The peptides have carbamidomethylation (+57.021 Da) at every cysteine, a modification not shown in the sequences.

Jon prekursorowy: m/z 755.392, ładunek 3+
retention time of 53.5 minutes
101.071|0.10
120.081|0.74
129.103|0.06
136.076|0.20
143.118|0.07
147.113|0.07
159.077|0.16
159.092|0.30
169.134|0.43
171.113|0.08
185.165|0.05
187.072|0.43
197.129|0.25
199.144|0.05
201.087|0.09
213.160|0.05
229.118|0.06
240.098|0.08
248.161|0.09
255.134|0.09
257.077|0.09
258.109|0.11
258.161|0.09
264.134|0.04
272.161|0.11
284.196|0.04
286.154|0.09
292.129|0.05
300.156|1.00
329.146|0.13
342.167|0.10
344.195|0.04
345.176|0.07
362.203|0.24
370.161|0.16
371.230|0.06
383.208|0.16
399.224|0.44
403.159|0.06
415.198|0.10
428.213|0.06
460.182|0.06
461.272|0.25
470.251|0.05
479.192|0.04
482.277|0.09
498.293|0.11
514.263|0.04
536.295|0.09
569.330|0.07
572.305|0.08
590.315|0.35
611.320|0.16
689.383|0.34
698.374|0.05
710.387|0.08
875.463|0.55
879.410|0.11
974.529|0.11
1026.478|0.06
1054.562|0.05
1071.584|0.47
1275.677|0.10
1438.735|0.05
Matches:
1. DALVVAEQYGFPVWVEVNTK | 0.99
Modifications: none; Elemental formula: C106H158N24O31; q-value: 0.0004; Residues the ladder does not order: D1-A2, G10-F11
Peak assignments:
147.113 y1
248.161 y2
362.203 y3
461.272 y4
590.315 y5
689.383 y6
875.463 y7
974.529 y8
1071.584 y9
536.295 y9²⁺
1275.677 y11
1438.735 y12
187.072 b2
300.156 b3
399.224 b4
498.293 b5
569.330 b6
698.374 b7
129.103 y1-H2O
344.195 y3-H2O
345.176 y3-NH3
572.305 y5-H2O
1054.562 y9-NH3
159.077 a2
272.161 a3
371.230 a4
143.118 internal VA-CO
169.134 internal PV-CO
171.113 internal VA
185.165 internal LV-CO
197.129 internal PV
199.144 internal VV
201.087 internal AE
213.160 internal LV
229.118 internal VE
240.098 internal EQ-H2O
258.109 internal EQ
258.161 internal VW-CO
264.134 internal QY-CO
284.196 internal ALV
286.154 internal VW
292.129 internal QY
329.146 internal AEQ
383.208 internal PVW
415.198 internal WVE
428.213 internal VAEQ
482.277 internal PVWV
514.263 internal VWVE
611.320 internal PVWVE
710.387 internal PVWVEV
101.071 imm(Q)
120.081 imm(F)
136.076 imm(Y)
159.092 imm(W)

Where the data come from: Organism of origin: Methylomonas sp. Cell lysate proteins (100 µg) in TEAB reduced with DTT, alkylated with IAA, trypsin-digested, desalted on Oasis HLB; nanoLC on PepMap C18 50 cm, 130 min gradient; Q Exactive Plus positive mode, data-dependent top 12. Sample conditions: strain: DH-1; material: cells; medium: nitrate mineral salts medium with 20% methane. Peptides were produced with trypsin as the protease. Data were collected with HCD fragmentation on Q Exactive Plus.